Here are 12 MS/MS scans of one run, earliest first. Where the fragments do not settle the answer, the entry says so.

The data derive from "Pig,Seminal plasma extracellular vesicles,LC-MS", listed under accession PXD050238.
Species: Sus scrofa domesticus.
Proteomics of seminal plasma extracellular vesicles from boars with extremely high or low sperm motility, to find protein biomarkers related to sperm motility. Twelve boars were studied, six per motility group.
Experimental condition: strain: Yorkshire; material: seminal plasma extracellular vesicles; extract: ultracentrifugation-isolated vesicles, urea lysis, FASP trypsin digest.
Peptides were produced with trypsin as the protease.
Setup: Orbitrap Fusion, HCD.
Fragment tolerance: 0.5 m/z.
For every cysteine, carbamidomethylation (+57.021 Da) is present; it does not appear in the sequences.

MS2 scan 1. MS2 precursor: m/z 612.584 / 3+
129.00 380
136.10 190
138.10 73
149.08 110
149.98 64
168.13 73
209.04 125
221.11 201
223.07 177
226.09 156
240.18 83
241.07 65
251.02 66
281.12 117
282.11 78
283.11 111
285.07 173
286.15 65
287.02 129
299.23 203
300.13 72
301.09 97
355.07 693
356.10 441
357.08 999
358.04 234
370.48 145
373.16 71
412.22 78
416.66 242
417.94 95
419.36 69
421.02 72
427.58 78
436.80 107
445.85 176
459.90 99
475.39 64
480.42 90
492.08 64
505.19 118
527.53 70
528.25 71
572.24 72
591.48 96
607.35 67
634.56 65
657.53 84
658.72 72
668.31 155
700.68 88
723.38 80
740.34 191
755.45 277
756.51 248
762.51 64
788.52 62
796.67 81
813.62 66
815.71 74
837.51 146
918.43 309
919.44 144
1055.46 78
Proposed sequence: DKM(+15.99)MN(+0.98)GSHYSYSENR
Assignment confidence: moderate
Also possible: DKMM(+15.99)N(+0.98)GSHYSYSENR [very weak]
The doubt is over which residue is modified.
Identified fragments (best match): 918.43 y7 or b8; 755.45 y6; 136.10 imm(Y); 226.09 b2-H2O; 668.31 y5; 505.19 y4; 459.90 y7++ or b8++; 591.48 y10-H2O++; 657.53 b11-H2O++ or y11++; 796.67 y13++; 723.38 y12++; 1055.46 y8; 373.16 b3-H2O; 528.25 y8++

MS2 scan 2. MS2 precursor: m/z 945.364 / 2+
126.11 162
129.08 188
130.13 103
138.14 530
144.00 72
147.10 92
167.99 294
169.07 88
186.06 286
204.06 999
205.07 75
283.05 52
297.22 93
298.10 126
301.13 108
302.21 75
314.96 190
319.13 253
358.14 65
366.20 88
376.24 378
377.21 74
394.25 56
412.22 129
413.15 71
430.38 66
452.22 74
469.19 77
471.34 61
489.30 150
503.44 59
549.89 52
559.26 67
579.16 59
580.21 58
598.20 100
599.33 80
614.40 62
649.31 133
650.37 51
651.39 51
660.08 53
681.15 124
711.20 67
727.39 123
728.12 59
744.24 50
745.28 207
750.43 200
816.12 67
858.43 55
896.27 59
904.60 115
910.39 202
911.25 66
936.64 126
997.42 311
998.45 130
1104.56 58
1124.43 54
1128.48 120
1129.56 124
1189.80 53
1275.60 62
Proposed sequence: QGEN(+0.98)GQM(+15.99)MSCTCLGN(+0.98)GK
Assignment confidence: very strong
Also possible: none
Mods: deamidation on N4, oxidation on M7 and deamidation on N15
Bond coverage: 12 of 16
Order not fixed by the main ion series: Q1-G2, E3-Q6
Identified fragments: 204.06 y2; 376.24 y4; 997.42 y9; 167.99 b2-H2O; 186.06 b2; 319.13 y3; 745.28 b7-NH3; 910.39 y8; 750.43 y7; 129.08 y1-H2O; 489.30 y5; 649.31 y6; 998.45 y9 isotope; 412.22 b4-H2O; 298.10 b3-NH3; 936.64 prec-H2O++; 1128.48 y10; 301.13 y3-H2O; 598.20 b6-NH3; 297.22 b3-H2O; 147.10 y1; 469.19 b5-H2O; 377.21 y4 isotope; 911.25 y8 isotope; 358.14 y4-H2O; 1275.60 y11; 471.34 y5-H2O; 650.37 y6 isotope; 744.24 b7-H2O

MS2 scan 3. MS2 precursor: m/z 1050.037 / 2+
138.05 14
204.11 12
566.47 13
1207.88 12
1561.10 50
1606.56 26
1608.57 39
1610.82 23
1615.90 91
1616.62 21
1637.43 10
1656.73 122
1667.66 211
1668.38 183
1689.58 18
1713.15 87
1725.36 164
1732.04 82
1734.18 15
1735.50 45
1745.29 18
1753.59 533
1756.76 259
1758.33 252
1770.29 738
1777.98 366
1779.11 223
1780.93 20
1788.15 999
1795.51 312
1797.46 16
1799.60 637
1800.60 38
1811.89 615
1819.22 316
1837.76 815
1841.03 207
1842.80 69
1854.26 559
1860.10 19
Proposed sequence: QEAGHARLQAPPQPEGQQR picked at isotope +1
Assignment confidence: very weak
Also possible: TLDPDQPASQSVVGHPPAPGK picked at isotope +1 [very weak]
More than one sequence is compatible with the scan.
Identified fragments (best match): 1770.29 y16; 1777.98 b17-H2O; 1779.11 b17-H2O isotope; 1667.66 b16; 1841.03 y17; 1713.15 y15; 1610.82 b15

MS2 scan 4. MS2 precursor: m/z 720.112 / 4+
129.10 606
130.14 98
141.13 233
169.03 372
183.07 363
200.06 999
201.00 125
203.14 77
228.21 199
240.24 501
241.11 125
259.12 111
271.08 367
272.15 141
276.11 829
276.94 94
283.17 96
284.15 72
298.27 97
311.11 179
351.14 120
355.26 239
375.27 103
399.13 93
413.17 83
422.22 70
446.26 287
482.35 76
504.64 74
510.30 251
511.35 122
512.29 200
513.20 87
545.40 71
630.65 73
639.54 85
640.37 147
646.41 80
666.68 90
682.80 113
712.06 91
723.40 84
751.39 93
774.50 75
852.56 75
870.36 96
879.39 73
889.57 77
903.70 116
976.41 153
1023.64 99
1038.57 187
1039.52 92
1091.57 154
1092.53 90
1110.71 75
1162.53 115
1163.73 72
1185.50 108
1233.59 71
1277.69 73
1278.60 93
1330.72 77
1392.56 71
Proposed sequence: AQAPAAPADEVKPAETPAAN(+0.98)SDQTVAVKE
Assignment confidence: very strong
Also possible: none
Mods: deamidation on N20
Bond coverage: 13 of 28
Order not fixed by the main ion series: A1-Q2, P4-A6, P7-P17, D22-Q23, K28-E29
Identified fragments: 200.06 b2; 276.11 y2; 271.08 b3; 183.07 b2-NH3; 446.26 y4; 510.30 b6; 1091.57 y10; 976.41 y9; 351.14 b4-NH3; 1162.53 y11; 259.12 y2-NH3; 375.27 y3; 1092.53 y10 isotope; 646.41 y6; 889.57 y8; 545.40 y5; 1233.59 y12; 422.22 b5-NH3

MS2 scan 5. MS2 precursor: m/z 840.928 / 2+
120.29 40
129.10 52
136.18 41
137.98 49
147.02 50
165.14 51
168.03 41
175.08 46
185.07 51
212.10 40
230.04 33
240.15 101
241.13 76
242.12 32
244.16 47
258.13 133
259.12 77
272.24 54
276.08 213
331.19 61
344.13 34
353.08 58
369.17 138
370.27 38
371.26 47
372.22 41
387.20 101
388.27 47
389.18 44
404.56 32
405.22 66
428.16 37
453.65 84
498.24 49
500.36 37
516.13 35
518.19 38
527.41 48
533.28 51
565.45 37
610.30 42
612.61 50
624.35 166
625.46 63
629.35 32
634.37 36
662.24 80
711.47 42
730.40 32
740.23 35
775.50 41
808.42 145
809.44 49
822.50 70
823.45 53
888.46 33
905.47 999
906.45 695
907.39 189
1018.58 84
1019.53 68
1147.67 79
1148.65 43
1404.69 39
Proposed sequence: FQEQELPPSPPSAPR picked at isotope +1
Assignment confidence: very strong
Also possible: none
Mods: none
Bond coverage: 11 of 14
Order not fixed by the main ion series: F1-Q2, P11-A13
Identified fragments: 905.47 y9; 906.45 y9 isotope; 276.08 b2; 624.35 y6; 808.42 y8; 258.13 b2-H2O; 387.20 b3-H2O; 453.65 y9++; 1018.58 y10; 662.24 b5; 1147.67 y11; 1019.53 y10 isotope; 405.22 b3; 625.46 y6 isotope; 272.24 y2; 533.28 b4; 809.44 y8 isotope; 527.41 y5; 175.08 y1; 1148.65 y11 isotope; 711.47 y7; 775.50 b6; 1404.69 y13; 634.37 a5; 516.13 b4-NH3; 888.46 y9-NH3

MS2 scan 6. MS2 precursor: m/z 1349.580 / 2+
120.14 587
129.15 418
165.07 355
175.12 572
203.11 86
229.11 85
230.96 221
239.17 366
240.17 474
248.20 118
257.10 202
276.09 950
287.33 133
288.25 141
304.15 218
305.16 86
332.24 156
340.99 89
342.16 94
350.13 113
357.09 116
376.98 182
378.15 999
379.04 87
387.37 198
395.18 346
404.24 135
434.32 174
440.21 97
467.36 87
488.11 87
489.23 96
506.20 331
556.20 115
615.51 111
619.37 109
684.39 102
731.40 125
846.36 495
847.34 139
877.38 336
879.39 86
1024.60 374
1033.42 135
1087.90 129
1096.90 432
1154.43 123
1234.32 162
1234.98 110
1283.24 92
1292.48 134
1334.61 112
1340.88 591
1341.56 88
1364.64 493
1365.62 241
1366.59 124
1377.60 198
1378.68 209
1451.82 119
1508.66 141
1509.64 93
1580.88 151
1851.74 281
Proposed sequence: DDFQKPDGSQAGSPNEFGNSWEER picked at isotope +1
Assignment confidence: strong
Also possible: none
Mods: none
Bond coverage: 12 of 23
Order not fixed by the main ion series: K5-P6, G8-A11, G12-S13, P14-E16, G18-S20, W21-E22
Identified fragments: 378.15 b3; 1340.88 prec-NH3++; 120.14 imm(F); 175.12 y1; 846.36 b7; 1364.64 y11; 1096.90 y20++; 1024.60 y8; 877.38 y7; 506.20 b4; 1851.74 y17; 1365.62 y11 isotope; 230.96 b2; 304.15 y2; 1234.32 y22++; 1508.66 y13; 847.34 b7 isotope; 731.40 b6; 350.13 a3; 619.37 y4; 489.23 b4-NH3; 1509.64 y13 isotope; 488.11 b4-H2O; 379.04 b3 isotope; 203.11 a2

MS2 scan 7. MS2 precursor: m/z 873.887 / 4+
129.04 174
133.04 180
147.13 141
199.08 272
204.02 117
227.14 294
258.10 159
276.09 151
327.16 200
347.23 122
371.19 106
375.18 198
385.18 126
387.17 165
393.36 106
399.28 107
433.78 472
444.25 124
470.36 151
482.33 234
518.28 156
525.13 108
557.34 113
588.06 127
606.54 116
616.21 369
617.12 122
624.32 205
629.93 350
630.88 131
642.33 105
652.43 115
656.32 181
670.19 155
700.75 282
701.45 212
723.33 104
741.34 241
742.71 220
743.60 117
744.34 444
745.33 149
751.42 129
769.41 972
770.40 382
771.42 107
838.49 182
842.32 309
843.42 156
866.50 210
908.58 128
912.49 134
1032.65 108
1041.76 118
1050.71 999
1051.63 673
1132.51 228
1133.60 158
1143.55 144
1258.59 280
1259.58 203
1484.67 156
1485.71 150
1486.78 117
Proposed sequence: VPDSPCLPPPTCAPGGDCEPEPECKPELEEK picked at isotope +1
Assignment confidence: strong
Also possible: none
Mods: only the fixed ones
Bond coverage: 11 of 30
Order not fixed by the main ion series: V1-S4, P5-C6, P9-A13, P14-E19, P20-E21, P22-K25, P26-E27, L28-E29
Identified fragments: 1050.71 y18++; 769.41 b7; 433.78 b8++; 744.34 y6; 770.40 b7 isotope; 629.93 y10++; 700.75 y18+++; 1258.59 y10; 866.50 b8; 1259.58 y10 isotope; 838.49 a8; 656.32 b6; 518.28 y4; 1484.67 y12; 276.09 y2; 1485.71 y12 isotope; 745.33 y6 isotope; 1143.55 b11-H2O or y9-H2O; 147.13 y1; 751.42 b7-H2O; 908.58 y24+++; 1032.65 y8 or a10; 399.28 b4; 371.19 a4

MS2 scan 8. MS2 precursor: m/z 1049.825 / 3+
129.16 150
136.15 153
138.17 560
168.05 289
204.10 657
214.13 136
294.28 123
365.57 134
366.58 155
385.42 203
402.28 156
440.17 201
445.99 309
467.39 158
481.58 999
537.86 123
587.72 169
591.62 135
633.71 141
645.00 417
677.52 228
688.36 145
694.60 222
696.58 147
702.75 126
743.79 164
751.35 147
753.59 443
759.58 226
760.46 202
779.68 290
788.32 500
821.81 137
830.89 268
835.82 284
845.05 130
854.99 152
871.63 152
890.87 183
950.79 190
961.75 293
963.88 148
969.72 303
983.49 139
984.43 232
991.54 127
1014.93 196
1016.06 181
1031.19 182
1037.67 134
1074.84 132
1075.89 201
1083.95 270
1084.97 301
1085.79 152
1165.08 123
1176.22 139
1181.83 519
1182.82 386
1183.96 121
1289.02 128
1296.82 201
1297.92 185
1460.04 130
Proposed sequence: ALVRPSEHALVDNDGLYDPDCDQQGSFK picked at isotope +1
Assignment confidence: very strong
Also possible: none
Mods: only the fixed ones
Bond coverage: 14 of 27
Order not fixed by the main ion series: A1-E7, N13-D14, P19-D20, C21-D22, Q23-S26, F27-K28
Identified fragments: 481.58 b9++; 1181.83 y10; 788.32 b15++; 753.59 b7; 645.00 b12++; 1182.82 y10 isotope; 445.99 b8++; 969.72 y8; 961.75 b9; 835.82 b16-H2O++; 677.52 y6-NH3; 759.58 b14++; 694.60 y6; 1296.82 y11; 1297.92 y11 isotope; 890.87 b8; 587.72 b11++; 136.15 imm(Y); 591.62 y10++; 1074.84 b10; 1460.04 y12; 1289.02 b12; 294.28 y2

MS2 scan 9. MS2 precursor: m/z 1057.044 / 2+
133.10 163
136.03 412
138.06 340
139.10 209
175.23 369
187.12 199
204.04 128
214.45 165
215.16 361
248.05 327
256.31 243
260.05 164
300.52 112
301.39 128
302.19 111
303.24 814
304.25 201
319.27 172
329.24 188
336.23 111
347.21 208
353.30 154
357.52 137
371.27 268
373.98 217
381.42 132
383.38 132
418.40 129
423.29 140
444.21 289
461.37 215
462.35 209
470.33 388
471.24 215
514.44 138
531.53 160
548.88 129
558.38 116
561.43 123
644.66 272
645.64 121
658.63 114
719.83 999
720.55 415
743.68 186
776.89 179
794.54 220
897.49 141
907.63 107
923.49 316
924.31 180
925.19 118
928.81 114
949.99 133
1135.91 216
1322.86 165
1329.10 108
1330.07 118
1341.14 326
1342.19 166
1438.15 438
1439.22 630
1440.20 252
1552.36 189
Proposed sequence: DVSCVNPPSVENAVILDKR picked at isotope +1
Assignment confidence: moderate
Also possible: DVSCVN(+0.98)PPSVENAVILDKR [very weak]
Either deamidation, or the instrument picked a heavier isotope.
Identified fragments (best match): 719.83 y13++; 303.24 y2; 1438.15 y13; 175.23 y1; 215.16 b2; 1341.14 y12; 444.21 b4-H2O; 644.66 y5; 187.12 a2; 743.68 y6; 776.89 y14++; 1342.19 y12 isotope; 1322.86 y12-H2O; 531.53 y4; 514.44 y4-NH3; 949.99 y17++; 418.40 y3; 561.43 b5; 645.64 y5 isotope; 928.81 y8

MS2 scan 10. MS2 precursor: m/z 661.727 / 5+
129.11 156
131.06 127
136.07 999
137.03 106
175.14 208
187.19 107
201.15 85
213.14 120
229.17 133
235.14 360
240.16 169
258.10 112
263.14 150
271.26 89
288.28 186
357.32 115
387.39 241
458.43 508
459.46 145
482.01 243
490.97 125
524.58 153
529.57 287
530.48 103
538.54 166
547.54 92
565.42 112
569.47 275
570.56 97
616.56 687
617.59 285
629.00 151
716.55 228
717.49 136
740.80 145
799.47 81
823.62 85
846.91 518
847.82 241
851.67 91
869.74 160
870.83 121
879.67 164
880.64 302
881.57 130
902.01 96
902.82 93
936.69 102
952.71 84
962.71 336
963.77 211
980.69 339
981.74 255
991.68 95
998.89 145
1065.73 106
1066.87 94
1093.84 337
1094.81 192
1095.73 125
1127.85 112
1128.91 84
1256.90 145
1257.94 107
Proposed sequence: AERPDFYTIYVEQPDSAGHEEGPVSAAVIR picked at isotope +1
Assignment confidence: very strong
Also possible: none
Mods: none
Bond coverage: 19 of 29
Order not fixed by the main ion series: A1-E2, P4-D5, V11-Q13, P14-D15, S16-H19, G22-V24
Identified fragments: 136.07 imm(Y); 616.56 y6; 846.91 y17++; 458.43 y4; 980.69 b8; 1093.84 b9; 962.71 b8-H2O; 529.57 y5; 617.59 y6 isotope; 569.47 b5; 981.74 b8 isotope; 387.39 y3; 716.55 b6; 963.77 b8-H2O isotope; 175.14 y1; 1094.81 b9 isotope; 288.28 y2; 879.67 b7; 869.74 y9; 629.00 b10++; 740.80 y15++; 1256.90 b10; 998.89 y10; 459.46 y4 isotope; 717.49 b6 isotope; 490.97 b8++; 357.32 b3; 1127.85 y11; 1257.94 b10 isotope; 1065.73 a9; 530.48 y5 isotope; 570.56 b5 isotope; 547.54 b9++; 851.67 y9-H2O or a7; 201.15 b2; 1128.91 y11 isotope

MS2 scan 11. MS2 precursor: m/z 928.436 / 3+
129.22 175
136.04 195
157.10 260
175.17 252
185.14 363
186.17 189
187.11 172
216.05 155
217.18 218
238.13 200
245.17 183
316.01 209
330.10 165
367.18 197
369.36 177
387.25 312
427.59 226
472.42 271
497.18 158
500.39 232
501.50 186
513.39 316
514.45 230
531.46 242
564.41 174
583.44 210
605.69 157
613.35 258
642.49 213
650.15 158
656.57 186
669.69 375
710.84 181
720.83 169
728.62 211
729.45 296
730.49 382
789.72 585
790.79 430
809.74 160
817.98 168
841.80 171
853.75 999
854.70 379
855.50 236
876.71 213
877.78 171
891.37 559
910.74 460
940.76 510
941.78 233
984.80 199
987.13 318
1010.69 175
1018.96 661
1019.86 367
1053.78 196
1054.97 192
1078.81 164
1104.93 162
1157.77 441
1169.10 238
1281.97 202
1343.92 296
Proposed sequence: EDANTSEPSAPSSDLLDLSPSPLM(+15.99)HR picked at isotope +1
Assignment confidence: strong
Also possible: none
Mods: oxidation on M24
Bond coverage: 10 of 25
Order not fixed by the main ion series: E1-D2, A3-T5, S6-E7, P8-A10, P11-L15, L16-D17, P20-S21, P22-H25
Identified fragments: 853.75 y7; 1018.96 y19++; 891.37 y16++; 940.76 y8; 730.49 b7-NH3; 854.70 y7 isotope; 669.69 y5; 513.39 b5-H2O; 729.45 b7-H2O; 175.17 y1; 531.46 b5; 941.78 y8 isotope; 427.59 y7++; 217.18 a2; 1281.97 y11; 1053.78 y9; 245.17 b2

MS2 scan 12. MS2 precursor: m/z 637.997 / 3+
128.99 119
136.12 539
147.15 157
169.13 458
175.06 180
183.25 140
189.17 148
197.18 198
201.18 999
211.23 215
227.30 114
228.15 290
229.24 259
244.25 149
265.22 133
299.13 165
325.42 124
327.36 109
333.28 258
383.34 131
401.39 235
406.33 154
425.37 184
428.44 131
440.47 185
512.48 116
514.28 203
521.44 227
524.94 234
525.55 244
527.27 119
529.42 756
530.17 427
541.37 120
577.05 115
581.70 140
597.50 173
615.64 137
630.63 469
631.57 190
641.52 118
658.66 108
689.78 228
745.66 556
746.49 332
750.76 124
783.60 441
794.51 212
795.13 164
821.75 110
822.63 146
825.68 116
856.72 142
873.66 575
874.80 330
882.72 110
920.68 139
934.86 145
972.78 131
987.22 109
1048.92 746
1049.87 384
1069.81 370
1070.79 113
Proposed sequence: DLN(+0.98)GIDLTPVQDTPVASR
Assignment confidence: strong
Also possible: none
Mods: deamidation on N3
Bond coverage: 9 of 17
Order not fixed by the main ion series: D1-G4, D6-T8, P14-V15, A16-R18
Identified fragments: 201.18 a2; 529.42 y5; 873.66 y8; 745.66 y7; 630.63 y6; 1069.81 y10; 746.49 y7 isotope; 874.80 y8 isotope; 333.28 y3; 401.39 b4; 211.23 b2-H2O; 514.28 b5; 631.57 y6 isotope; 244.25 y2-H2O; 383.34 b4-H2O; 972.78 y9; 825.68 b8-H2O; 512.48 y5-NH3; 1070.79 y10 isotope; 327.36 b3-NH3